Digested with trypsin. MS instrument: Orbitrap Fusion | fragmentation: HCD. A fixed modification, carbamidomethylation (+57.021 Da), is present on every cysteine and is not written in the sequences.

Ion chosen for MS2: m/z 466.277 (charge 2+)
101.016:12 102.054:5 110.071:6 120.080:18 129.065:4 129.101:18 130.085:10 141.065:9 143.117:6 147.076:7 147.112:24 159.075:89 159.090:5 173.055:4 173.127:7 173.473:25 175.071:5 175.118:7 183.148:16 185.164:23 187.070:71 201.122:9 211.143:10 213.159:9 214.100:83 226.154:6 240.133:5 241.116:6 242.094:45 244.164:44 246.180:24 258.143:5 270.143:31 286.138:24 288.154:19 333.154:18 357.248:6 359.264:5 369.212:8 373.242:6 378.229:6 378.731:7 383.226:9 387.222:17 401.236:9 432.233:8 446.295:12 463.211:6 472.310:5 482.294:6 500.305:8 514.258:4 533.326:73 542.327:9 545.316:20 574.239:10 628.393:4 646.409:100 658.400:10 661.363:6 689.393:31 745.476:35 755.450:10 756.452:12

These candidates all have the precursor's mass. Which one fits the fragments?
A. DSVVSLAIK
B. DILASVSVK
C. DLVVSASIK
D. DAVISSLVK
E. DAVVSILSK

D
The counts of b and y ions that match are 1 for A, 2 for B, 1 for C, 10 for D and 6 for E.

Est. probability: 0.99
Labelled peaks:
147.112: y1 +K
246.180: y2 +V
359.264: y3 +L
446.295: y4 +S
533.326: y5 +S
646.409: y6 +I
745.476: y7 +V
373.242: y7++
187.070: b2 +DA
286.138: b3 +V
129.101: y1-H2O
130.085: y1-NH3
628.393: y6-H2O
159.075: a2
258.143: a3
147.076: internal-SS-CO
173.127: internal-IS-CO
175.071: internal-SS
185.164: internal-VI-CO
201.122: internal-IS
213.159: internal-VI
270.143: internal-ISS-H2O
288.154: internal-ISS
387.222: internal-VISS
401.236: internal-ISSL